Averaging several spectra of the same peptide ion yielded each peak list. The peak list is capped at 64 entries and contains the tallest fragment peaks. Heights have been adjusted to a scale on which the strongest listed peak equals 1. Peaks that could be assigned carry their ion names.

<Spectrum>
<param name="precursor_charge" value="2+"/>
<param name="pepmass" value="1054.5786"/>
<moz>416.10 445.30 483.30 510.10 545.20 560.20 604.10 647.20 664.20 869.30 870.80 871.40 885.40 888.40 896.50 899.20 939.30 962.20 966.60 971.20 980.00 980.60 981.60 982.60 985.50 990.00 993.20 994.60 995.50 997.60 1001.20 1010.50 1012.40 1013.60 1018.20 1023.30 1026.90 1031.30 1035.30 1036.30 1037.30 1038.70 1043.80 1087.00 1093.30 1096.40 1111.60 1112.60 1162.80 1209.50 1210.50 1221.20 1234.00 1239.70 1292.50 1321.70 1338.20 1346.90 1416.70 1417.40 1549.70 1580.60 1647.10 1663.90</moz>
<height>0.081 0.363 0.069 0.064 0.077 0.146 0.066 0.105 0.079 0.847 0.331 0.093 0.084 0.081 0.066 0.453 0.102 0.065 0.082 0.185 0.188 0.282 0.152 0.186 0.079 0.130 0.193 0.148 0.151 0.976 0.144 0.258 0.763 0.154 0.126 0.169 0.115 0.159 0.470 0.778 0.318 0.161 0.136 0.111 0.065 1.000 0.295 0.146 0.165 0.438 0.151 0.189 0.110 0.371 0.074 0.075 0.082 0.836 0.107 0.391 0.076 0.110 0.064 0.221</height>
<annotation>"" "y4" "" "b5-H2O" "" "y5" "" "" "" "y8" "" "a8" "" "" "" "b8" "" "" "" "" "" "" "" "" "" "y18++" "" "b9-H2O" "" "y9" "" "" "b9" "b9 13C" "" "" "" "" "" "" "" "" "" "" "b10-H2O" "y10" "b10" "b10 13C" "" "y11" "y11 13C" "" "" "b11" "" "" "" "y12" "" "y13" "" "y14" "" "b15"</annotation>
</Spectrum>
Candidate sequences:
1) EVVSLYAHLVQPVLDAQAR (confidence 99%)
Formula: C95H154N26O28
Bond coverage: 10 of 18
Species: Escherichia coli

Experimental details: Source organism: Escherichia coli. Acquired with CID fragmentation. MS2 resolution: low (0.5 m/z tolerance).